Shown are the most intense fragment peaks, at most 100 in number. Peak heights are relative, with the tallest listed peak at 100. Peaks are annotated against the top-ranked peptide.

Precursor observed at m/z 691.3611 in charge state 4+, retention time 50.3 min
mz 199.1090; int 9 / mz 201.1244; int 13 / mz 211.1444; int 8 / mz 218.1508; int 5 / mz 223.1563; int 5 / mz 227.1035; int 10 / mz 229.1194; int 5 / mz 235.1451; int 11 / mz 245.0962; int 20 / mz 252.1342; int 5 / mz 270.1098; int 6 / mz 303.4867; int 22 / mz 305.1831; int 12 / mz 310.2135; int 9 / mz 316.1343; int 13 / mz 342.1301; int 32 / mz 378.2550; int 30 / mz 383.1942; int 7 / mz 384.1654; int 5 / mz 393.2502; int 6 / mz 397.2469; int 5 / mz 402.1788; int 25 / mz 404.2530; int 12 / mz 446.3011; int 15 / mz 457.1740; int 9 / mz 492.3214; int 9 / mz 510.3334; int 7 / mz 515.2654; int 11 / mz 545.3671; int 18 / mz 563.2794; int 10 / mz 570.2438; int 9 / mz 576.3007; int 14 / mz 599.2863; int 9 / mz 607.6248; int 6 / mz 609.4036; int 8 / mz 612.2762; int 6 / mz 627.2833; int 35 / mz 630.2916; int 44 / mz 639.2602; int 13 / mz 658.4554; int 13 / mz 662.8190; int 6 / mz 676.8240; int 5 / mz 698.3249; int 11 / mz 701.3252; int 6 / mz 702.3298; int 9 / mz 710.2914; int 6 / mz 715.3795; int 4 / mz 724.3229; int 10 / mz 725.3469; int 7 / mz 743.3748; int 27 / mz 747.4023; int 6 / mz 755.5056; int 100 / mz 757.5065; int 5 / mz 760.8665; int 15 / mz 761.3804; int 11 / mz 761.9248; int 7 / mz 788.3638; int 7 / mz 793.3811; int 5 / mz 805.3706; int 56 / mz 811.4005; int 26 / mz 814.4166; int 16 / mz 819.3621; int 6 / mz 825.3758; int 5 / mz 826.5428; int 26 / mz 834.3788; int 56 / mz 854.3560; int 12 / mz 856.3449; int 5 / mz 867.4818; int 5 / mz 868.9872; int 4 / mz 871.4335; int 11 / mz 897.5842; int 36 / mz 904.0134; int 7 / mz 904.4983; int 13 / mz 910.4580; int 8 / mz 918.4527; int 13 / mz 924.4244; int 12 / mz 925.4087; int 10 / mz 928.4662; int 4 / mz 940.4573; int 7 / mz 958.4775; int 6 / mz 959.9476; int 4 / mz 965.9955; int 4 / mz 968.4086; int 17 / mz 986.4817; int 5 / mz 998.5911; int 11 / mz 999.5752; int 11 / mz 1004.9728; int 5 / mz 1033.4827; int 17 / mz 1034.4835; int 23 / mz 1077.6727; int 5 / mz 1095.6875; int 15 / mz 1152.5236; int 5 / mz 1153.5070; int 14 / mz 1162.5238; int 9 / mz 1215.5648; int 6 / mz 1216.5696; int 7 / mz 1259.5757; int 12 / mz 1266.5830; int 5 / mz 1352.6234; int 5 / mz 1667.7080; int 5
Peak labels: 446.3011 is y4 | 545.3671 is y5 +V | 658.4554 is y6 +L | 755.5056 is y7 +P | 378.2550 is y7 2+ | 826.5428 is y8 +A | 897.5842 is y9 +A | 1095.6875 is y11 +PT | 867.4818 is y17 2+ | 402.1788 is b3 +YTH | 515.2654 is b4 +I | 630.2916 is b5 +D | 743.3748 is b6 +I | 814.4166 is b7 +A | 871.4335 is b8 +G | 958.4775 is b9 +S | 1215.5648 is b12 +AGE | 1352.6234 is b13 +H | 676.8240 is b13 2+ | 725.3469 is b14 2+ +P | 760.8665 is b15 2+ +A | 834.3788 is b16 2+ +M(+15.99) | 702.3298 is b21 3+ | 1077.6727 is y11-H2O | 965.9955 is y20-H2O 2+ | 384.1654 is b3-H2O | 612.2762 is b5-H2O | 940.4573 is b9-H2O | 599.2863 is b12-H2O 2+ | 825.3758 is b16-H2O 2+ | 924.4244 is b18-H2O 2+ | 959.9476 is b19-H2O 2+ | 715.3795 is a6 | 199.1090 is PT internal | 201.1244 is SL internal | 211.1444 is PL internal | 229.1194 is ID internal | 245.0962 is M(+15.99)P internal | 310.2135 is PLV internal | 316.1343 is PAM(+15.99) internal | 397.2469 is PLVS internal | 510.3334 is PLVSL internal | 609.4036 is PLVSLV internal | 1216.5696 is b12 isotope
Peptide call: YTHIDIAGSAGEHPAM(+15.99)PTAAPLVSLVK, confident, 99%
Formula: C123H196N32O38S; Calculated mass: 2761.4109 Da; Cleavages seen: 19 of 26; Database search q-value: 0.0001; Protein: Dipeptidase B, isoform A (Dip-B, Q9VFQ9); Protein's organism: Drosophila melanogaster; Neutral mass: 2761.415 Da; Stretches of unproven order: Y1-H3, G11-E12, P17-T18, S24-K27
Looks chimeric with: ALPM(+15.99)PDGLPEDIDNGDVSAK (3+, m/z 690.66): 218.1508 is y2 | 305.1831 is y3 | 404.2530 is y4 | 576.3007 is y6 | 698.3249 is b7 | 805.3706 is y8 | 811.4005 is b8 | 918.4527 is y9 | 1033.4827 is y10 | 1152.5236 is b11 | 1162.5238 is y11 | 1259.5757 is y12

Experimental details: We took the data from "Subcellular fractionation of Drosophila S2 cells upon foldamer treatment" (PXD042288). Source organism: Drosophila melanogaster. Conditions of this sample: material: cultured cells; medium: Schneider's Drosophila medium; time: 48 h. The digestion used trypsin. Mass spectrometer: Q Exactive HF. Fragmentation method: HCD.